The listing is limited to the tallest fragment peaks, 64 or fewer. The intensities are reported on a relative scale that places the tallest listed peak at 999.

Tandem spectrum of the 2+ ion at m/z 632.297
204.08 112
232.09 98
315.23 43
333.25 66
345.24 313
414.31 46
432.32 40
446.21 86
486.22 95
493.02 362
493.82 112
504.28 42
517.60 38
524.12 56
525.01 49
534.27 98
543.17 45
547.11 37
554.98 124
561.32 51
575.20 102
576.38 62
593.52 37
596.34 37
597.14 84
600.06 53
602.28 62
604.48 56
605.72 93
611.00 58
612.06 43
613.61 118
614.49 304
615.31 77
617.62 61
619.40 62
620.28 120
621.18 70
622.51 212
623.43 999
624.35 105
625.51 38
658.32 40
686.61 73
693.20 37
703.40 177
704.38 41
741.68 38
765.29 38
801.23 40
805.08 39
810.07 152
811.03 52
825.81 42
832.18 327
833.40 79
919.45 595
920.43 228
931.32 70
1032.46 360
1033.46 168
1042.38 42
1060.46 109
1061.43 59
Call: C[Carbamidomethyl]ALSEQELEGK
Reliability: high, 99%
Explained intensity: 55%
Cleavages seen: 8 of 10
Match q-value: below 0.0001
From protein: Sushi domain-containing protein 2 (CGI_10028828, K1R0I5)
Position in protein: 230-240
Species: Magallana gigas
Order taken from the database: C1-A2, G10-K11
Assigned peaks:
y3: 333.25
y4: 446.21
y5: 575.20
y6: 703.40
y7: 832.18
y8: 919.45
y9: 1032.46
b2: 232.09
b3: 345.24
b4: 432.32
b5: 561.32
b8: 931.32
b9: 1060.46
y3-H2O: 315.23
b5-H2O: 543.17
b7-NH3: 801.23
b9-H2O: 1042.38
y2 or a2: 204.08
p-H2O^2+: 623.43
y6 13C: 704.38
y8 13C: 920.43
y9 13C: 1033.46
b9 13C: 1061.43

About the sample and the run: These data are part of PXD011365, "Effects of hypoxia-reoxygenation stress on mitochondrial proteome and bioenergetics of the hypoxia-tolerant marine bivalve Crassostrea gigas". The sample is from Magallana gigas. Digest: trypsin. Fragment masses are of low resolution, good to about 0.5 m/z.